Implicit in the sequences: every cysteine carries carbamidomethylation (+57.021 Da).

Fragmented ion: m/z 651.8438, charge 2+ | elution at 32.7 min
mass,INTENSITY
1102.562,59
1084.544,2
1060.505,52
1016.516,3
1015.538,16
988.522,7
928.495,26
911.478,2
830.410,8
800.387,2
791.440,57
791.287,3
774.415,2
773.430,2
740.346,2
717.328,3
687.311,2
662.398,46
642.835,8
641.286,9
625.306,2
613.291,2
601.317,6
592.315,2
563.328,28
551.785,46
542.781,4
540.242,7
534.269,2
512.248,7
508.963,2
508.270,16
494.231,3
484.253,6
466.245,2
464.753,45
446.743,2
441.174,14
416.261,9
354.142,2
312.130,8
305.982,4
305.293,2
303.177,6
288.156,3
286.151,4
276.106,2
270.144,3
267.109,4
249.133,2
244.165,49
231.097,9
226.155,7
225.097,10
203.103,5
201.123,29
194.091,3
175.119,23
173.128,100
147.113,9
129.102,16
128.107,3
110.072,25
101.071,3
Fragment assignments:
ion	m/z
imm Q	101.071
imm H	110.072
a2	173.128
y1	175.119
b2	201.123
internal-SH	225.097
internal-HE	267.109
b3-H2O	270.144
y2-NH3	286.151
b3	288.156
y2	303.177
internal-SSH	312.130
internal-SHE	354.142
y3	416.261
internal-SSHE	441.174
y7++	464.753
a5	484.253
b5-H2O	494.231
y8++	508.270
b5	512.248
y9-H2O++	542.781
y9++	551.785
y4	563.328
y10-H2O++	592.315
y10++	601.317
a6	613.291
b6	641.286
parent-H2O++	642.835
y5	662.398
b7	740.346
y6-H2O	773.430
y6-NH3	774.415
y6	791.440
y7-NH3	911.478
y7	928.495
y8	1015.538
y9-H2O	1084.544
y9	1102.562
Suggested sequence: TVSSHEVFLQR
How sure: 99%
Runners-up: none
Modified residues: none
Formula: C57H91N17O18
Monoisotopic mass: 1301.6728 Da
Error: +0.2 ppm
Explained intensity: 75%
Cleavages seen: 10 of 10
Protein match: Sorting nexin-5 (SNX5, Q9Y5X3)
Taxon: Homo sapiens

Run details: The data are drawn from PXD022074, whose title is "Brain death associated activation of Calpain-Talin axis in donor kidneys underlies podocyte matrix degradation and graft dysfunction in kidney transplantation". Organism(s): Homo sapiens. Recorded for this sample: run type: fraction series; material: kidney cortex biopsy, pooled; fraction: gel slice 14. Digest: trypsin. The spectra were recorded on Q Exactive HF.